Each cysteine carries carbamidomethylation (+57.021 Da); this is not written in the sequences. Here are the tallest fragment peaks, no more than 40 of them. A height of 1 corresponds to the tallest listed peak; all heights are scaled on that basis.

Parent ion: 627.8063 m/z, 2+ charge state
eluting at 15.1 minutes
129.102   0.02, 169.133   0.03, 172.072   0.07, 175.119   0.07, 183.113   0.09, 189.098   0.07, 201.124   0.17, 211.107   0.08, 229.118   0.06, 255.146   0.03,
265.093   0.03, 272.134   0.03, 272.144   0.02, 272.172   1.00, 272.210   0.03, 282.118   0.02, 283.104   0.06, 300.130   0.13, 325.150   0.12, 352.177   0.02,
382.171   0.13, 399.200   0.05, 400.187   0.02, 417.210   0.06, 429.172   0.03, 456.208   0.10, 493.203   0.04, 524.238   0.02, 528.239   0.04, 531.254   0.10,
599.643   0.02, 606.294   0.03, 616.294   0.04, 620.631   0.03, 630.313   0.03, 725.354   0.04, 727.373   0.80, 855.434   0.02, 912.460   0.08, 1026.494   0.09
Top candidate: EVNGQPVGSDPR (99%)
Elemental formula: C51H83N17O20
Calculated monoisotopic mass: 1253.6000 Da
Precursor mass error: -1.6 ppm
Intensity explained: 82%
Bond coverage: 8 of 11
Residues the ladder does not order: E1-V2, G8-D10
Ion assignments:
  172.072 internal NG
  175.119 y1
  201.124 a2
  211.107 b2-18
  229.118 b2
  255.146 y2-17
  272.172 y2
  300.130 internal NGQ
  325.150 b3-18
  382.171 b4-18
  399.200 internal VNGQ
  400.187 b4
  456.208 internal PVGSD
  528.239 b5
  531.254 y5
  630.313 y6
  727.373 y7
  855.434 y8
  912.460 y9
  1026.494 y10

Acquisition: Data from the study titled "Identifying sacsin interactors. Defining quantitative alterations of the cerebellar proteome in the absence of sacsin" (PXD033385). Species listed for the study: Homo sapiens and Mus musculus. Recorded for this sample: strain: C57BL/6; material: cerebellum; genotype: wild type; extract: whole tissue lysate (8 M urea); method: Orbitrap Exploris 480. The digesting enzyme was trypsin. Ions fragmented via HCD.